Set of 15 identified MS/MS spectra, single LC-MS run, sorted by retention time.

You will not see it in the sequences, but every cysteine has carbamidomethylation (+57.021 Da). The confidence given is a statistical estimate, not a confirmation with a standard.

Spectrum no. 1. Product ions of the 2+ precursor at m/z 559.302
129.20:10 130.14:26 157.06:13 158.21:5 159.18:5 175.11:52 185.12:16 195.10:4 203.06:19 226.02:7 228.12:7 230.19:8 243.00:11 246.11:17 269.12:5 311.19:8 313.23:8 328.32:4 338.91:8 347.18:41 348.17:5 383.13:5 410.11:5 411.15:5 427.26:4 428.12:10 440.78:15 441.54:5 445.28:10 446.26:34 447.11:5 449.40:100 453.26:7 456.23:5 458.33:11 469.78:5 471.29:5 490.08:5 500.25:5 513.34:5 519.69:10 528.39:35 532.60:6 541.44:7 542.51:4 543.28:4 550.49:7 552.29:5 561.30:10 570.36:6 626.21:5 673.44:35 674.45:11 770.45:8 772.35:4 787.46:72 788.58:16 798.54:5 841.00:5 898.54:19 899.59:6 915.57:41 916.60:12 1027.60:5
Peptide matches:
1. TTQNLNVTAR (99%)
Taxon: Methylorubrum extorquens
Peak annotations: 449.40 is y8-H2O++; 787.46 is y7+; 175.11 is y1+ or a2+; 915.57 is y8+; 347.18 is y3+; 673.44 is y6+; 446.26 is y4+; 203.06 is b2+; 898.54 is y8-NH3+; 246.11 is y2+; 788.58 is y7+ iso1; 185.12 is b2-H2O+; 157.06 is y1-H2O+; 916.60 is y8+ iso1; 674.45 is y6+ iso1; 458.33 is y8++; 428.12 is b4-NH3+; 445.28 is b4+; 313.23 is b3-H2O+; 770.45 is y7-NH3+; 228.12 is y2-H2O+; 899.59 is y8-NH3+ iso1; 447.11 is y4+ iso1; 427.26 is b4-H2O+

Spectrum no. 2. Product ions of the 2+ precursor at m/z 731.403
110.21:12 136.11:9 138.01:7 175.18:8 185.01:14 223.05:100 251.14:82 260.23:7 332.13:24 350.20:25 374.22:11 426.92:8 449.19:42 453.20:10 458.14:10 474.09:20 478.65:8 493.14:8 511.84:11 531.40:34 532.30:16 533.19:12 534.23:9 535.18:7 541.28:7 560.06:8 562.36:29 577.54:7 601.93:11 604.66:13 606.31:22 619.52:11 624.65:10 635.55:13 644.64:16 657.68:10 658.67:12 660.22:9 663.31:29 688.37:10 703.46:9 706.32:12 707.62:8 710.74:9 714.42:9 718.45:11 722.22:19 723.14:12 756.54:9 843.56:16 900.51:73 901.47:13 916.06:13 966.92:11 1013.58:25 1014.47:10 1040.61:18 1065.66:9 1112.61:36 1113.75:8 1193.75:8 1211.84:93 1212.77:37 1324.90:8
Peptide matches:
1. HIVVLGHATCGGIK (99%)
Peak annotations: 223.05 is a2+; 1211.84 is y12+; 251.14 is b2+; 900.51 is y9+; 449.19 is b4+; 1212.77 is y12+ iso1; 1112.61 is y11+; 562.36 is b5+; 350.20 is b3+; 1013.58 is y10+; 332.13 is b3-H2O+; 606.31 is y12++; 843.56 is y8+; 635.55 is y6+; 901.47 is y9+ iso1; 706.32 is y7+; 374.22 is y4+; 601.93 is b12++; 619.52 is b6+; 688.37 is y7-H2O+; 1014.47 is y10+ iso1; 756.54 is b7+; 1193.75 is y12-H2O+; 1324.90 is y13+; 1113.75 is y11+ iso1; 260.23 is y2+

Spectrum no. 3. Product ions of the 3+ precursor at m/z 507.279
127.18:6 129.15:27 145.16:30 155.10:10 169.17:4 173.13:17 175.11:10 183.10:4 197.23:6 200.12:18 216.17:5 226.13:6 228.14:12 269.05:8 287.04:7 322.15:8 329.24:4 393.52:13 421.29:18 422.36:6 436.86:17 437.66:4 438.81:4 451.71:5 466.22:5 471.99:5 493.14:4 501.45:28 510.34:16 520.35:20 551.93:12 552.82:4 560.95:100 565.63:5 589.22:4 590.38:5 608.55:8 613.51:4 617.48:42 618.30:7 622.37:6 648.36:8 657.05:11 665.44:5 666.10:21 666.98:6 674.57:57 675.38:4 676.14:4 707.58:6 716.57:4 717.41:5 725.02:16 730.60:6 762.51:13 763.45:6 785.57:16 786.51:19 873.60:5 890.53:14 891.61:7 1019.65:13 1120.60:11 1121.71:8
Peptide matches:
1. ATNLTEQNKVVFR (99%)
Taxon: Methylorubrum extorquens
Peak annotations: 560.95 is y9++; 674.57 is y11++; 617.48 is y10++; 145.16 is a2+; 520.35 is y4+; 421.29 is y3+; 436.86 is b8++; 173.13 is b2+; 510.34 is y8++; 725.02 is y12++; 890.53 is y7+; 762.51 is y6+; 1019.65 is y8+; 551.93 is y9-H2O++; 1120.60 is y9+; 175.11 is y1+; 155.10 is b2-H2O+; 1121.71 is y9+ iso1; 648.36 is y5+; 322.15 is y2+; 891.61 is y7+ iso1; 287.04 is b3+; 422.36 is y3+ iso1; 763.45 is y6+ iso1

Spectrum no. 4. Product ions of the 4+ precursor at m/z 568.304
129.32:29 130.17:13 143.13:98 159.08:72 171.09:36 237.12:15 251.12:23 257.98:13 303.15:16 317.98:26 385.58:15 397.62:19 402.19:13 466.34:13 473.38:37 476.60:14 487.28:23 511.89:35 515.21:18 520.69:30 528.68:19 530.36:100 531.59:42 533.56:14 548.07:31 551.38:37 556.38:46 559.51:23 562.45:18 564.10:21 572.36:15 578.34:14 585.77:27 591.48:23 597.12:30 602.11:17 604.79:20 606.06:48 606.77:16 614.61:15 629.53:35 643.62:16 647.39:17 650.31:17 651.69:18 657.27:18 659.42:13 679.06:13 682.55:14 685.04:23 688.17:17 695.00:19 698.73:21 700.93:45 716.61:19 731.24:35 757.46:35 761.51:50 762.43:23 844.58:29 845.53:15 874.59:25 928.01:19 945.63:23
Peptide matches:
1. AVM(ox)VVHNETATGVTSNIGAVRK (99%)
Peak annotations: 530.36 is y5+; 143.13 is a2+; 700.93 is y20+++; 473.38 is y4+; 551.38 is y11++; 171.09 is b2+; 757.46 is y7+; 844.58 is y8+; 585.77 is b11++ or y17+++; 945.63 is y9+; 564.10 is precursor-H2O++++; 604.79 is b12-H2O++; 602.11 is y12++; 688.17 is y14++; 303.15 is y2+; 237.12 is y4++; 845.53 is y8+ iso1

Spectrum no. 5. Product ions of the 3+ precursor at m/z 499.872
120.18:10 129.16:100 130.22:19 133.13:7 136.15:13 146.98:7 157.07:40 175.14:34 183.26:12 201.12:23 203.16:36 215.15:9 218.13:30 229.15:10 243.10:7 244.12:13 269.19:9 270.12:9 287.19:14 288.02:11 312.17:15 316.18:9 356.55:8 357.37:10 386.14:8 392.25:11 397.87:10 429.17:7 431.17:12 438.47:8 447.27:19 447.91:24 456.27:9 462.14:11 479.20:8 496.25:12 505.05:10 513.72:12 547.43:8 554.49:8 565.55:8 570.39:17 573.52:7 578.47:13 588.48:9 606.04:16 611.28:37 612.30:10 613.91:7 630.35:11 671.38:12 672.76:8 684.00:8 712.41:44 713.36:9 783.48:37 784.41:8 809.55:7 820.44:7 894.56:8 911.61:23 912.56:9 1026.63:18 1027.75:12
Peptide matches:
1. MCMHEMMTIDAK (90%)
Peak annotations: 129.16 is y1-H2O+; 218.13 is y2+; 201.12 is y2-NH3+; 316.18 is y3-NH3+; 684.00 is y11++; 547.43 is y5+; 820.44 is b6+; 429.17 is y4-NH3+; 809.55 is y7+; 146.98 is y1+

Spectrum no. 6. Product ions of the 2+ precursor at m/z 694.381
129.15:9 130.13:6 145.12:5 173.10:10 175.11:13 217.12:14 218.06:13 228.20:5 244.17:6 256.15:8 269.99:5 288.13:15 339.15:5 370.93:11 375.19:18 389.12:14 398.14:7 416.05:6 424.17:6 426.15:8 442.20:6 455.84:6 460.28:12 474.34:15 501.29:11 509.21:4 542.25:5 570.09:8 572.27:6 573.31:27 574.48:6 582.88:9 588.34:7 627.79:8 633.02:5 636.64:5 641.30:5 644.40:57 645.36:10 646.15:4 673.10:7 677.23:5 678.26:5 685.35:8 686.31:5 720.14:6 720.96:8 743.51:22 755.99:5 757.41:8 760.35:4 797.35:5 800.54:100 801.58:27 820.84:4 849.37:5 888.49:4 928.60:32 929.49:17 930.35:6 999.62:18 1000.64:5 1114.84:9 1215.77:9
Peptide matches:
1. ATTDAQGVAVVSLR (99%)
Peak annotations: 800.54 is y8+; 644.40 is y6+; 928.60 is y9+; 801.58 is y8+ iso1; 573.31 is y5+; 743.51 is y7+; 999.62 is y10+; 375.19 is y3+; 929.49 is y9+ iso1; 288.13 is y2+; 474.34 is y4+; 389.12 is b4+; 175.11 is y1+; 460.28 is b5+; 645.36 is b7+; 173.10 is b2+; 1114.84 is y11+; 1215.77 is y12+; 685.35 is precursor-H2O++; 256.15 is b3-H2O+; 588.34 is b6+; 442.20 is b5-H2O+; 574.48 is y5+ iso1; 1000.64 is y10+ iso1; 145.12 is a2+; 797.35 is b9-H2O+

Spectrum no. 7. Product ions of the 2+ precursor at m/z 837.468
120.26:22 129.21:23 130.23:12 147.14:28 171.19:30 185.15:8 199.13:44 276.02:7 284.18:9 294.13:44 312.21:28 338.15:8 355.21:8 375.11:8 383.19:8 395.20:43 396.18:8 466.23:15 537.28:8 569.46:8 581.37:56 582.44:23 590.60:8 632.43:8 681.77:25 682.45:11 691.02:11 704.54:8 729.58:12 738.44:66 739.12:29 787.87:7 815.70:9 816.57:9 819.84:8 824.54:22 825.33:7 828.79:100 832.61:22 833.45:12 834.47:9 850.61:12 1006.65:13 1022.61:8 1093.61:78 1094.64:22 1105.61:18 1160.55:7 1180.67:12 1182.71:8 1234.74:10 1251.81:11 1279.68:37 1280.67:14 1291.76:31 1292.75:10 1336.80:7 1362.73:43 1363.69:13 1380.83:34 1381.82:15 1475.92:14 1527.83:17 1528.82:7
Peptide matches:
1. VVIAGEVRGPDSVTFK (99%)
Taxon: Methylorubrum extorquens
Peak annotations: 828.79 is precursor-H2O++; 1093.61 is b11+; 738.44 is y14++; 581.37 is y5+; 294.13 is y2+; 199.13 is b2+; 395.20 is y3+; 1362.73 is y13+; 1279.68 is b13+; 1380.83 is b14+; 1291.76 is y12+; 171.19 is a2+; 312.21 is b3+; 147.14 is y1+; 129.21 is y1-H2O+; 582.44 is y5+ iso1; 824.54 is b8+; 1094.64 is b11+ iso1; 120.26 is Imm-F; 1105.61 is y10+; 1527.83 is b15+; 1381.82 is b14+ iso1; 1280.67 is b13+ iso1; 1475.92 is y14+; 1006.65 is y9+; 850.61 is y8+; 1180.67 is b12+; 729.58 is y14-H2O++; 691.02 is b14++; 1234.74 is y11+; 1292.75 is y12+ iso1; 284.18 is a3+; 569.46 is b6+; 355.21 is a4+; 396.18 is y3+ iso1; 383.19 is b4+; 1528.82 is b15+ iso1; 787.87 is y15++

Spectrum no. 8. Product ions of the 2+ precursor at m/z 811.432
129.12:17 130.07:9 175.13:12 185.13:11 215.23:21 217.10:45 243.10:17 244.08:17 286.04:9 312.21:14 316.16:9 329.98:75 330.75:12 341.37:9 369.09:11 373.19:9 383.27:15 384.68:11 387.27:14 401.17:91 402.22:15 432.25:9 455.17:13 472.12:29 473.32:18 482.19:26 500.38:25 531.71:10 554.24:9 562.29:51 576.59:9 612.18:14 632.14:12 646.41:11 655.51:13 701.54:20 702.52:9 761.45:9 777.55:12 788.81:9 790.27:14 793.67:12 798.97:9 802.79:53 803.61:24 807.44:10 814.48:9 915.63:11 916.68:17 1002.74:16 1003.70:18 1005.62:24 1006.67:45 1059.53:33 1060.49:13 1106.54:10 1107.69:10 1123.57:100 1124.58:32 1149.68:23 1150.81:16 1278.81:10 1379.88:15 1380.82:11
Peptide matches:
1. KDTQFSTIVEQAVR (90%)
Taxon: Methylorubrum extorquens
Peak annotations: 802.79 is precursor-H2O++; 1149.68 is y10+ or b10+; 701.54 is y6+; 473.32 is b4+ or y4+; 244.08 is b2+; 1002.74 is y9+ or b9-H2O+; 175.13 is y1+; 915.63 is y8+; 814.48 is y7+; 702.52 is y6+ iso1

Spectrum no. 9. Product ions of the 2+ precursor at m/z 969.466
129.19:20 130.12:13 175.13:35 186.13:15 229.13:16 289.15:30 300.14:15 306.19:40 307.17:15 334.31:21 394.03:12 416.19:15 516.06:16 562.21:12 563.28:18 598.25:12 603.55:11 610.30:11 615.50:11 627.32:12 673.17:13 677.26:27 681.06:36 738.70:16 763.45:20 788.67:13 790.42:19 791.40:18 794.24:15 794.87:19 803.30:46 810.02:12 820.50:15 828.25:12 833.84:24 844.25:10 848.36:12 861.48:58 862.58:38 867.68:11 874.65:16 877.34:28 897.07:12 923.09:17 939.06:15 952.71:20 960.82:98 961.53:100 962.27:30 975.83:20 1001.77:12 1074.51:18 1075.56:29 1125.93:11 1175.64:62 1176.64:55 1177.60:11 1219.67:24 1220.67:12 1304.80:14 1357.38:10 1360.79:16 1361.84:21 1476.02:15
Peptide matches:
1. WFEDGKTNVALNCIDR (99%)
Taxon: Methylorubrum extorquens
Peak annotations: 960.82 is precursor-H2O++; 1175.64 is y10+; 861.48 is y7+; 1176.64 is y10+ iso1; 803.30 is y14++; 306.19 is a2+; 862.58 is y7+ iso1; 681.06 is y12++; 175.13 is y1+; 677.26 is y5+; 334.31 is b2+; 763.45 is b6+; 790.42 is y6+; 563.28 is y4+; 1074.51 is y9+; 738.70 is y13++; 1360.79 is y12+; 1476.02 is y13+

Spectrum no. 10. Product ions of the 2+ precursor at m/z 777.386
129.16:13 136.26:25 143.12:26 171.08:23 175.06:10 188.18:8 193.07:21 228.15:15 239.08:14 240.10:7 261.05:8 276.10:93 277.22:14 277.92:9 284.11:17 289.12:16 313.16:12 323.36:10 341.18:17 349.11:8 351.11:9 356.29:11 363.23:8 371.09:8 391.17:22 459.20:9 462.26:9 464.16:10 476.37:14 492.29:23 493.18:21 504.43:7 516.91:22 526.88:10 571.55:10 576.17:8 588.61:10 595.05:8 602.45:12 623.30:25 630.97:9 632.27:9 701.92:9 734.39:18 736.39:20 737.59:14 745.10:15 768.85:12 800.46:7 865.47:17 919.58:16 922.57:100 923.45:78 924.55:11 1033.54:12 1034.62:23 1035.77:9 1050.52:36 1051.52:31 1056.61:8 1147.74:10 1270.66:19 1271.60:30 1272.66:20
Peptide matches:
1. GLIGYQGELMTDTR (99%)
Taxon: Methylorubrum extorquens
Peak annotations: 922.57 is y8+; 276.10 is y2+; 1050.52 is y9+; 143.12 is a2+; 623.30 is y5+; 136.26 is Imm-Y; 492.29 is y4+; 171.08 is b2+; 391.17 is y3+; 736.39 is y6+; 1270.66 is y11+; 284.11 is b3+; 341.18 is b4+; 865.47 is y7+; 476.37 is a5+; 1033.54 is y9-NH3+; 313.16 is a4+; 323.36 is b4-H2O+; 175.06 is y1+; 632.27 is b6+; 800.46 is b8-H2O+; 504.43 is b5+

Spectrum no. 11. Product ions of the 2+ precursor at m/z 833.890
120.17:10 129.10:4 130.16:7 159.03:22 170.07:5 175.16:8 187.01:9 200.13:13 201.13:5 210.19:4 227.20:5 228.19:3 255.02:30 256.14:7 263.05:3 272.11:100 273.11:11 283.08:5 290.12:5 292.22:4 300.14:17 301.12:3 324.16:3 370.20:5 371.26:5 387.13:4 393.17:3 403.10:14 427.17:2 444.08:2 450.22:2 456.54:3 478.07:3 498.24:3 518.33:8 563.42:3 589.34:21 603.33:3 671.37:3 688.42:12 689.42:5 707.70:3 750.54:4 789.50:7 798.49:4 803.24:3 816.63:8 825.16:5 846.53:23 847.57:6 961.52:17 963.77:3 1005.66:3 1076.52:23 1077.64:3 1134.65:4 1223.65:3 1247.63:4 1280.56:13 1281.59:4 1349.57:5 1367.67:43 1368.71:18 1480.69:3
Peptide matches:
1. WISGFDDGTVADIDR (99%)
Peak annotations: 272.11 is a2+; 1367.67 is y13+; 1076.52 is y10+; 846.53 is y8+; 589.34 is y5+; 1368.71 is y13+ iso1; 961.52 is y9+; 300.14 is b2+; 403.10 is y3+; 1280.56 is y12+; 688.42 is y6+; 120.17 is Imm-F; 175.16 is y1+; 518.33 is y4+; 789.50 is y7+; 847.57 is y8+ iso1; 370.20 is b3-NH3+; 689.42 is y6+ iso1; 290.12 is y2+; 387.13 is b3+; 1281.59 is y12+ iso1; 1480.69 is y14+; 1077.64 is y10+ iso1; 671.37 is y6-NH3+; 563.42 is a5+; 1223.65 is y11+

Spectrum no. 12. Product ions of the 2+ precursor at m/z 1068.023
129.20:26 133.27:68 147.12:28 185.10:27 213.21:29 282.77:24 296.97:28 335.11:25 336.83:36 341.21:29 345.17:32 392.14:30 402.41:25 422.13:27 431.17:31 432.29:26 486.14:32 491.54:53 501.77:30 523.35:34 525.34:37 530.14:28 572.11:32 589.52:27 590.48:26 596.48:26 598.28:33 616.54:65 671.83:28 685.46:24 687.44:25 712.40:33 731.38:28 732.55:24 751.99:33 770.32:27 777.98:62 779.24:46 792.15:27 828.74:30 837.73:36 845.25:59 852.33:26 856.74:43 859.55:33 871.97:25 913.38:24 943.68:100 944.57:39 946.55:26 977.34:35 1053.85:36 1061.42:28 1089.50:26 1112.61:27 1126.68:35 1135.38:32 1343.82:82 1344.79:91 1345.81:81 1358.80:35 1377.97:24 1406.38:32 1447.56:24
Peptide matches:
1. LACTCSVGDEVVLDGEALVK (90%)
Taxon: Methylorubrum extorquens
Peak annotations: 943.68 is y9+; 1343.82 is y13+; 616.54 is y6+; 944.57 is y9+ iso1; 345.17 is b3+; 341.21 is y3-H2O+; 731.38 is y7+; 147.12 is y1+; 185.10 is b2+; 129.20 is y1-H2O+; 946.55 is b9-H2O+

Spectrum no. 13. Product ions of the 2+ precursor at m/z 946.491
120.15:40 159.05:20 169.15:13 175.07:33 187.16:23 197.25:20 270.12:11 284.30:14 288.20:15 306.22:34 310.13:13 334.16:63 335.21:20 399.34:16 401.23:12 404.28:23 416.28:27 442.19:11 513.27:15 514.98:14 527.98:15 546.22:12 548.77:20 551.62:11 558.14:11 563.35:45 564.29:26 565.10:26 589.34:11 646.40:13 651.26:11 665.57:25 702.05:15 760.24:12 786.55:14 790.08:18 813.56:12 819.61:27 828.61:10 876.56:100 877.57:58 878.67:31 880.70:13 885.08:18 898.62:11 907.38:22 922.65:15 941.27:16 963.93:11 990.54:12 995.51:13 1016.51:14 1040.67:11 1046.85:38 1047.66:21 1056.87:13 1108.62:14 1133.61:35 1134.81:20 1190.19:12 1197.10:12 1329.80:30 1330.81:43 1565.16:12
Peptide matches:
1. FWNDPVSGIGPSAYLIR (99%)
Peak annotations: 876.56 is y8+; 334.16 is b2+; 877.57 is y8+ iso1; 563.35 is b4+; 1046.85 is y10+; 1133.61 is y11+; 306.22 is a2+; 175.07 is y1+; 1329.80 is y13+; 819.61 is y7+; 665.57 is y13++; 1047.66 is y10+ iso1; 1134.81 is y11+ iso1; 159.05 is Imm-W; 288.20 is y2+; 1016.51 is b9+; 401.23 is y3+; 546.22 is b4-NH3+; 270.12 is y2-H2O+

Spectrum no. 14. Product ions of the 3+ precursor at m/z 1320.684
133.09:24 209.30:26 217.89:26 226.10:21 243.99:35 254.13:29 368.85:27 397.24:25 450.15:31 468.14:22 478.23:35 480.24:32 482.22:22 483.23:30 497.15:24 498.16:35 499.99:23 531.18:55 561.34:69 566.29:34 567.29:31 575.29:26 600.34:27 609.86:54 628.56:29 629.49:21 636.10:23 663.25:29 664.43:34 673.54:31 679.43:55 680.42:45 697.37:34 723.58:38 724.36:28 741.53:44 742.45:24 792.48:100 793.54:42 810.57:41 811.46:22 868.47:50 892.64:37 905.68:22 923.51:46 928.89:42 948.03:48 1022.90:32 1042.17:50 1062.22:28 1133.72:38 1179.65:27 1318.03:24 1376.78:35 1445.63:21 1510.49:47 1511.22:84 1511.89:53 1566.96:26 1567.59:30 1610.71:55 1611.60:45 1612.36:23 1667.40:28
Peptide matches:
1. DQGLTLLSIPAVDAQGNDPSGQPVAGIPDKETTLPAAFR (90%)
Peak annotations: 561.34 is y5+; 1610.71 is y32++; 1510.49 is y30++; 741.53 is b7+; 810.57 is b8-H2O+; 1133.72 is y10+; 1376.78 is y27++; 243.99 is b2+; 673.54 is y12++; 628.56 is b6+; 600.34 is a6+; 1566.96 is y31++; 397.24 is b4-NH3+; 742.45 is b7+ iso1; 811.46 is b8-H2O+ iso1; 226.10 is b2-H2O+

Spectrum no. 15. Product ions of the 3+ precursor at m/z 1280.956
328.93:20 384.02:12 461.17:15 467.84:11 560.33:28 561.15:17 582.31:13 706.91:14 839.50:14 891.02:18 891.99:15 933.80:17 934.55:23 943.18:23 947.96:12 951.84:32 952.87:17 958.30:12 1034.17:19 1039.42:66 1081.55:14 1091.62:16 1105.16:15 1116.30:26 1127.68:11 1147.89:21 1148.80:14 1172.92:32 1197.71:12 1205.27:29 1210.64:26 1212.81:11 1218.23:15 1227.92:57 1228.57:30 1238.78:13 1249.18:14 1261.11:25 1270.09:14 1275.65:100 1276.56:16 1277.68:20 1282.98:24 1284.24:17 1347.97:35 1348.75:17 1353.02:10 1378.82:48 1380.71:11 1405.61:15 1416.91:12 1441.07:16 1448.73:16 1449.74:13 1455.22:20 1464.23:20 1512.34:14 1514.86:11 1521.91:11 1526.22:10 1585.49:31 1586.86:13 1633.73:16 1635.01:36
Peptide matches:
1. LVDTMIKDGLWDAFNGYHMGQTAENVAQAFQLTR (90%)
Peak annotations: 1039.42 is b18++; 1227.92 is y22++; 1347.97 is y12+ or b24++; 951.84 is y17++; 560.33 is b5+; 1210.64 is y32+++; 934.55 is y8+; 1147.89 is y10+; 1448.73 is y13+; 1633.73 is y15+; 1148.80 is y10+ iso1; 1449.74 is y13+ iso1; 1238.78 is b22-H2O++; 467.84 is y8++

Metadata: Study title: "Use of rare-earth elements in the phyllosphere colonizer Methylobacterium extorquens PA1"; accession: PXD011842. The sample originates from Methylorubrum extorquens PA1. Recorded for this sample: strain: PA1; material: bacterial cells. Cleavage enzyme: trypsin. The spectra come from Orbitrap Fusion, and fragmentation was by HCD. Fragments were measured at unit resolution, so match them within 0.5 m/z.